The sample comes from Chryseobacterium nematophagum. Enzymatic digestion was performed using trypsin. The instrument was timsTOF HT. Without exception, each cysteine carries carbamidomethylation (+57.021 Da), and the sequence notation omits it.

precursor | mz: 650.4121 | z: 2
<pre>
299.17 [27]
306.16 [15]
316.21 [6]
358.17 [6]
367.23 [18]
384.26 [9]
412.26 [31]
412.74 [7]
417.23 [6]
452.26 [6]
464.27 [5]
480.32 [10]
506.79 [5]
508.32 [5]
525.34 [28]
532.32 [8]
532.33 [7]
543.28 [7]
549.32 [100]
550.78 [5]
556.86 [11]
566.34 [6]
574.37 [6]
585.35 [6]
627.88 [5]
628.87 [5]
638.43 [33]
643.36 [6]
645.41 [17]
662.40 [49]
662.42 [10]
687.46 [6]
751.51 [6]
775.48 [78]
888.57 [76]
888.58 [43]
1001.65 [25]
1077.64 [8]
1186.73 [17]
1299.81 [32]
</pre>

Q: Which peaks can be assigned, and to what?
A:
452.26 → y4
549.32 → y5 +P
662.40 → y6 +I
775.48 → y7 +L
888.57 → y8 +L
1001.65 → y9 +I
1186.73 → y11 +GQ
299.17 → b3 +IGQ
412.26 → b4 +I
525.34 → b5 +L
638.43 → b6 +L
751.51 → b7 +I
585.35 → y11-NH3²⁺
508.32 → b5-NH3
384.26 → a4
1299.81 → precursor
306.16 → int(PHA)

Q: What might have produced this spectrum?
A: IGQILLIPHAPK, firm, 99%

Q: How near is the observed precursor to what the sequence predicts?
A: Since the calculated m/z is 650.4110, the error works out to +1.7 ppm.

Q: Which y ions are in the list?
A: y4, y5, y6, y7, y8, y9 and y11.

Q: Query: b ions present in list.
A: b3, b4, b5, b6 and b7.